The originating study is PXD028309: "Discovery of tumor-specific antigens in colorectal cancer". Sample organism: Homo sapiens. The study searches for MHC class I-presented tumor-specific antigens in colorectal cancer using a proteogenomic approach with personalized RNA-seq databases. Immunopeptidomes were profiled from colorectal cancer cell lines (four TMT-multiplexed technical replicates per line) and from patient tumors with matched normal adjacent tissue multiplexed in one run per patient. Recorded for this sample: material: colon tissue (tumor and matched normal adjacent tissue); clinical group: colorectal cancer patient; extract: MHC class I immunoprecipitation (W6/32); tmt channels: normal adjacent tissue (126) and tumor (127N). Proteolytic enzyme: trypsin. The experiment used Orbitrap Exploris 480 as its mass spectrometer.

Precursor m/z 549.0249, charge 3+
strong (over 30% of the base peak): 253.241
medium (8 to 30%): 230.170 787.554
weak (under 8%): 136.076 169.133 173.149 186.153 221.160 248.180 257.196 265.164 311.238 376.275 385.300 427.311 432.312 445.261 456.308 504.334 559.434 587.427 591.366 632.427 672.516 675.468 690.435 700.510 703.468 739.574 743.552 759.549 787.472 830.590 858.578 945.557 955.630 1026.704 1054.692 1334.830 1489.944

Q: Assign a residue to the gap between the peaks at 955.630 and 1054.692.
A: The interval measures 99.062 and matches valine (V), residue mass 99.068.

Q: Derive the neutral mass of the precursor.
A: Neutral mass: 1644.053 Da; formula: (m/z − 1.00728) × 3.

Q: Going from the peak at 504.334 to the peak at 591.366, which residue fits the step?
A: The gap equals 87.032 and corresponds to serine (S), which has a residue mass of 87.032.

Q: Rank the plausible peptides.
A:
- [+229.1629]-K[+229.1629]LSAPVSQK[+229.1629]: very high, 99%

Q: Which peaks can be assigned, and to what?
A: 230.170 cleaved tag | 376.275 y1 | 504.334 y2 | 559.434 a1 | 587.427 b1 | 591.366 y3 | 672.516 a2 | 690.435 y4 | 700.510 b2 | 759.549 a3 | 830.590 a4 | 858.578 b4 | 945.557 y7 | 955.630 b5 | 1026.704 a6 | 1054.692 b6